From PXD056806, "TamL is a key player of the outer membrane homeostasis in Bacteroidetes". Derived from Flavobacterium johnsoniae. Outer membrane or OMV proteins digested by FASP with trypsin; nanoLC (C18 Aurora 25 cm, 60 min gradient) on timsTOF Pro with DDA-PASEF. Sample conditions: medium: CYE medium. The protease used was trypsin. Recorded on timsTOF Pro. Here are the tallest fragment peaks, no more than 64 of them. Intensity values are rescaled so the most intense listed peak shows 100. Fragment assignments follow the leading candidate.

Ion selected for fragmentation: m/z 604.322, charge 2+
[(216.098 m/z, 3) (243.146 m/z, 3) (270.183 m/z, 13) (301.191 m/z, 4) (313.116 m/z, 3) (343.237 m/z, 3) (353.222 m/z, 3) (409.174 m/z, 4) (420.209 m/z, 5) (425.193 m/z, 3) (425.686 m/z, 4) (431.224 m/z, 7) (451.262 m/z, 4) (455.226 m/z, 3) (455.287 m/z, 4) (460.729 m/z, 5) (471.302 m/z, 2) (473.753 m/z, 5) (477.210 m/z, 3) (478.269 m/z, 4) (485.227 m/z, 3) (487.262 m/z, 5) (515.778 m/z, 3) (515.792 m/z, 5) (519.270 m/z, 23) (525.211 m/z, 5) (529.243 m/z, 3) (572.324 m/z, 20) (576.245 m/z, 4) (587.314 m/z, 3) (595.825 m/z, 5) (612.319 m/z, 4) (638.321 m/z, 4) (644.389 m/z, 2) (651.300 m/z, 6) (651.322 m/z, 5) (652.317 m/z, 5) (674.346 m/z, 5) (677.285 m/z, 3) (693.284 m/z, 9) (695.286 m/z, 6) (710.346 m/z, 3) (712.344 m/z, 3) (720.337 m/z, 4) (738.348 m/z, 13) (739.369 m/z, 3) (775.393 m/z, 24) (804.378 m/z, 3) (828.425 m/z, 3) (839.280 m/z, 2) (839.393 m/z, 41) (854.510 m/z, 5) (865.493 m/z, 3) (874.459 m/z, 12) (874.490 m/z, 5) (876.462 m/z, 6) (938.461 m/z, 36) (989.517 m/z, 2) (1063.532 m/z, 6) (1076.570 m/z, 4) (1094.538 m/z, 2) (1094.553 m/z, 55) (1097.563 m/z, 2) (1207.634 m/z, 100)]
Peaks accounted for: 270.18 [b3]; 409.17 [y3]; 431.22 [TSNK internal]; 460.73 [y8-H2O^2]; 473.75 [b9^2]; 477.21 [SNKM[+15.9949] internal]; 519.27 [y9^2]; 572.32 [prec-CH4SO^2]; 587.31 [y5-CH4SO]; 651.32 [y5]; 674.35 [y6-CH4SO]; 720.34 [y6-H2O]; 738.35 [y6]; 775.39 [y7-CH4SO]; 839.39 [y7]; 874.46 [y8-CH4SO]; 938.46 [y8]; 1094.55 [y10]; 1207.63 [prec]
Suggested sequence: IGVVTSNKM[+15.9949]DK [high]
PTMs: oxidation on M9
Chemical formula: C50H90N14O18S
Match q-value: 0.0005
Protein match: Small ribosomal subunit protein uS17 (rpsQ, A0A1M5L8M4)
Position in protein: 12-22
Taxon: Flavobacterium johnsoniae
Order not fixed by the main ion series: N7-K8, D10-K11